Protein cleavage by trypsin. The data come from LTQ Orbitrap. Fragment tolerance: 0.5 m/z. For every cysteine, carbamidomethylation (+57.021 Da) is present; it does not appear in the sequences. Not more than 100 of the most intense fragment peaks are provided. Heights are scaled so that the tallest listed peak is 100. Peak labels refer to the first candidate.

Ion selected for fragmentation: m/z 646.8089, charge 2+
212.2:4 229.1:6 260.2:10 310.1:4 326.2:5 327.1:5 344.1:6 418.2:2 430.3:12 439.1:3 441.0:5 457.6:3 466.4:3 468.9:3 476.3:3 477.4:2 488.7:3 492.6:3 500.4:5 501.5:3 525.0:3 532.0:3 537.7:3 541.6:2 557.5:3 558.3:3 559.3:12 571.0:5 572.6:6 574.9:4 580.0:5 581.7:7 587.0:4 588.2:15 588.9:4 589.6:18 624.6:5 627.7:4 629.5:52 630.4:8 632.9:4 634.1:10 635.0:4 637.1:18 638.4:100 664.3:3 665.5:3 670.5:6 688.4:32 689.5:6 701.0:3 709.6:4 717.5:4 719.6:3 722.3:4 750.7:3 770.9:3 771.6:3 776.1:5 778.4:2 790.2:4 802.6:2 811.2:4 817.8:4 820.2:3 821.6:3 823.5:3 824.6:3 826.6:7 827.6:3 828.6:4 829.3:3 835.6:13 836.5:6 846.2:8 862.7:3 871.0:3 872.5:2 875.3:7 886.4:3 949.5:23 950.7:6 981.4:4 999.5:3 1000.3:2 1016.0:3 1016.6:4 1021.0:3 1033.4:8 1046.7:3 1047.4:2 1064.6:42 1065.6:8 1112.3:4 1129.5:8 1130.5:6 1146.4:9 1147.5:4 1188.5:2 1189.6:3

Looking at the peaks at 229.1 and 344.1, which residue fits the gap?
Here the gap is 115.0, a match for aspartate (D) with its residue mass of 115.0.

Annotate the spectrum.
260.2 = y2; 430.3 = y4; 559.3 = y5; 688.4 = y6; 835.6 = y7; 949.5 = y8; 1064.6 = y9; 229.1 = b2; 344.1 = b3; 1033.4 = b9; 1146.4 = b10; 670.5 = y6-H2O; 212.2 = b2-NH3; 327.1 = b3-NH3; 588.2 = b5-NH3; 846.2 = b7-NH3; 1129.5 = b10-NH3; 689.5 = y6 isotope; 836.5 = y7 isotope; 1065.6 = y9 isotope; 1130.5 = b10-NH3 isotope; 1147.5 = b10 isotope

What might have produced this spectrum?
NNDNFEEGLLK - confident, 99%

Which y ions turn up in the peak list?
y2, y4, y5, y6, y7, y8 and y9.

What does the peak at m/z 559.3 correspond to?
At m/z 559.3 the ion is y5, which denotes the last 5 residues (EGLLK), charge 1+.

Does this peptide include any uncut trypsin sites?
Missed sites: 0.